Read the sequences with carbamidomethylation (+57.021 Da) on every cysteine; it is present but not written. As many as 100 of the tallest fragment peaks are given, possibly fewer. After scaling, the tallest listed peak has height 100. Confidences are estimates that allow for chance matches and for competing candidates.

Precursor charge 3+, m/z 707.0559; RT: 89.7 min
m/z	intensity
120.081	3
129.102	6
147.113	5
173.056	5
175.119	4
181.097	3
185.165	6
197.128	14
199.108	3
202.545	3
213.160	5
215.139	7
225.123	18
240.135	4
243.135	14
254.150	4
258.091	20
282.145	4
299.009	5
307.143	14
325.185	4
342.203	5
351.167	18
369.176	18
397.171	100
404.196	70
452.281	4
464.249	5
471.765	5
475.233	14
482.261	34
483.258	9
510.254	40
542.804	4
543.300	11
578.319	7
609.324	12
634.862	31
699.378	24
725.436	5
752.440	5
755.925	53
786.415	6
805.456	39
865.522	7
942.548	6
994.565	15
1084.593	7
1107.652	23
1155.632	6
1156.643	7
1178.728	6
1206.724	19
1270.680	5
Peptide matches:
1. [Gln->pyro-Glu]-QLGDIVLELAAARPTIAPCK: 99%
PTMs: cyclisation to pyroglutamate on the N-terminus
Molecular formula: C94H159N25O28S
Theoretical neutral mass: 2118.1507 Da
Error: -2.3 ppm
Matched intensity: 80%
From protein: Uncharacterized protein Rv1509 (Rv1509, P9WLW3)
Protein positions: 100-119
Neutral mass: 2118.146 Da
Residues whose order the peaks leave open: Q1-L2, P14-I16
Assigned peaks: 147.113 -> y(1), 307.143 -> y(2), 404.196 -> y(3), 475.233 -> y(4), 786.415 -> y(7), 471.765 -> y(8)^2, 1084.593 -> y(10), 542.804 -> y(10)^2, 1155.632 -> y(11), 578.319 -> y(11)^2, 634.862 -> y(12)^2, 699.378 -> y(13)^2, 755.925 -> y(14)^2, 805.456 -> y(15)^2, 225.123 -> b(2), 282.145 -> b(3), 397.171 -> b(4), 510.254 -> b(5), 609.324 -> b(6), 129.102 -> y(1)-H2O, 197.128 -> a(2), 254.150 -> a(3), 369.176 -> a(4), 482.261 -> a(5), 173.056 -> int GD, 181.097 -> int PT-H2O, 185.165 -> int IV-CO, 199.108 -> int PT, 213.160 -> int IV, 215.139 -> int TI, 243.135 -> int LE, 258.091 -> int PC, 342.203 -> int VLE, 483.258 -> a(5) isotope, 1156.643 -> y(11) isotope

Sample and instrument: The sample was obtained from Mycobacterium tuberculosis TBR27. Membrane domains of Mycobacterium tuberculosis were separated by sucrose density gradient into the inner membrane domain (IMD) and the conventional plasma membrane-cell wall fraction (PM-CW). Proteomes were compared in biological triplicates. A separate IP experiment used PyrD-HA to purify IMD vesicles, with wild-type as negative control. The sample: material: inner membrane domain fraction; medium: Middlebrook 7H9 with OADC. Enzymatic digestion was performed using trypsin. The peptides were measured on Q Exactive.